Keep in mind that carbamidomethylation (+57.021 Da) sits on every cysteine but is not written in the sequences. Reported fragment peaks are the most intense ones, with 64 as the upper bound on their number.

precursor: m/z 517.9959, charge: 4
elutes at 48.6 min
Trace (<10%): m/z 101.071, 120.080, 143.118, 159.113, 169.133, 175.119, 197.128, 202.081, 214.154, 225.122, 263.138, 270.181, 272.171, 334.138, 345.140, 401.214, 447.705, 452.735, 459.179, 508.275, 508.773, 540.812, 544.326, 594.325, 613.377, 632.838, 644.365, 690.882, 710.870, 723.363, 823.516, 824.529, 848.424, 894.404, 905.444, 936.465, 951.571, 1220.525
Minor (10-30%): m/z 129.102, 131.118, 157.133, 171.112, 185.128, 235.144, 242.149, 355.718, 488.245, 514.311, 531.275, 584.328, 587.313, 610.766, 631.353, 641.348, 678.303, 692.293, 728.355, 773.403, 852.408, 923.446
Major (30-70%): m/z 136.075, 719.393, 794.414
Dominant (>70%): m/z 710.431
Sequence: GADRHEIDPDGGYVVSPER
Match probability: 0.90
Molecular formula: C87H133N27O32
Theoretical neutral mass: 2067.9610 Da
Error: -3.1 ppm
Observed mass: 2067.954 Da
Matched peaks: 101.071: a2; 136.075: immonium Y; 175.119: y1; 401.214: y3; 447.705: b8++; 488.245: y4; 587.313: y5; 610.766: b12++; 692.293: b13++; 894.404: b8; 1220.525: b12
Looks chimeric with: LGVNSEQIPVNKPR (3+), giving 171.112: b2; 270.181: b3; 272.171: y2; 514.311: y4; 613.377: y5; 710.431: y6; 728.355: b7; 823.516: y7; 951.571: y8

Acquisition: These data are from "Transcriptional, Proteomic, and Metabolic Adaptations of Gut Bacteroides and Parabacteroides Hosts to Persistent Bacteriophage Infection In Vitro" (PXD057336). The digesting enzyme was trypsin. Run on Orbitrap Exploris 480, fragmented with HCD.